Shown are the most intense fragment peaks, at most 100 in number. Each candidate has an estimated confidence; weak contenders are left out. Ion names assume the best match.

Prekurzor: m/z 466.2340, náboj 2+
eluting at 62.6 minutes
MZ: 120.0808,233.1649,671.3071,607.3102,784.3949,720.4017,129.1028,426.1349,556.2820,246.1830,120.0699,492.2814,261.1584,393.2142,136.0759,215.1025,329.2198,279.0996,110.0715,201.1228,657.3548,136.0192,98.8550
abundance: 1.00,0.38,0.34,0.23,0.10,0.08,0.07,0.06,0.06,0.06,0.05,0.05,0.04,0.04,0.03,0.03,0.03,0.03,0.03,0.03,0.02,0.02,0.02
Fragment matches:
m/z 246.1830: y2
m/z 393.2142: y3
m/z 556.2820: y4
m/z 671.3071: y5
m/z 784.3949: y6
m/z 261.1584: b2
m/z 129.1028: y1-H2O
m/z 329.2198: y3-CH4SO
m/z 492.2814: y4-CH4SO
m/z 607.3102: y5-CH4SO
m/z 233.1649: a2
m/z 279.0996: int DY
m/z 426.1349: int DYM[Oxidation]
m/z 120.0808: immonium F
m/z 136.0759: immonium Y
Candidate sequences:
#1 FLDYM[Oxidation]VK, probability 99%
Mods: oxidation on M5 | Chemical formula: C44H66N8O12S | Monoisotopic mass: 930.4521 Da | Bonds covered: 5 of 6 | Precursor neutral mass: 930.453 Da

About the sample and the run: Species listed for the study: Ramazzottius varieornatus and Hypsibius exemplaris. Storage cells from 100 starved adults per replicate isolated in HBSS, filtered (35 µm), processed with iST kit (lysis, trypsin digestion); nanoLC C18 120 min gradient, Orbitrap Exploris 480 with FAIMS (CV -45/-60), DDA HCD. Sample details: material: storage cells; treatment: starved 48 h. Peptides were generated by digestion with trypsin. For these measurements the instrument was Orbitrap Exploris 480 and fragmentation was done by HCD.